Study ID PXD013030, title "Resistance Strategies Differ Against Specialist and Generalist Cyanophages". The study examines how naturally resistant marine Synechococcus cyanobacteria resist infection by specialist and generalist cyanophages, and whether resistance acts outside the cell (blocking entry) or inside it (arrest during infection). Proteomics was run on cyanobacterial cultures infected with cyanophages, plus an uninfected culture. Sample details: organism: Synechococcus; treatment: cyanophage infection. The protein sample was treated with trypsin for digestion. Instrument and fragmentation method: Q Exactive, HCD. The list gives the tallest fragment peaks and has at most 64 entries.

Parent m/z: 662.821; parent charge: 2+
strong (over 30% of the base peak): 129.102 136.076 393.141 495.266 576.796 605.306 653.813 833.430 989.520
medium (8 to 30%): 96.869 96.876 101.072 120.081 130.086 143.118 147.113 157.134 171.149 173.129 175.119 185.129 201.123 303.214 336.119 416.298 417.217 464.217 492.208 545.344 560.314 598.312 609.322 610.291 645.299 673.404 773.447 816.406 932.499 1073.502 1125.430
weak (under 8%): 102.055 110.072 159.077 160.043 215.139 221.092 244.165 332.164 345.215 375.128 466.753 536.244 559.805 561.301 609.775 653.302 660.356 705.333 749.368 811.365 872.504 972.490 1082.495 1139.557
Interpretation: DGYGVC[Carbamidomethyl]QELRK 0.99
Mods: carbamidomethylation on C6 | Calculated monoisotopic mass: 1323.6241 Da | Explained intensity: 65% | Measured neutral mass: 1323.627 Da | Residues the ladder does not order: none
Peak labels: y1 (147.113), y2 (303.214), y3 (416.298), y4 (545.344), y5 (673.404), y6 (833.430), y6^2 (417.217), y7 (932.499), y7^2 (466.753), y8 (989.520), y8^2 (495.266), y9^2 (576.796), y10^2 (605.306), b3 (336.119), b4 (393.141), b5 (492.208), y1-H2O (129.102), y1-NH3 (130.086), y6-NH3 (816.406), y8-NH3 (972.490), b4-H2O (375.128), a5 (464.217), precursor-H2O^2 (653.813), int(GY) (221.092), imm(Q) (101.072), imm(E) (102.055), imm(Y) (136.076)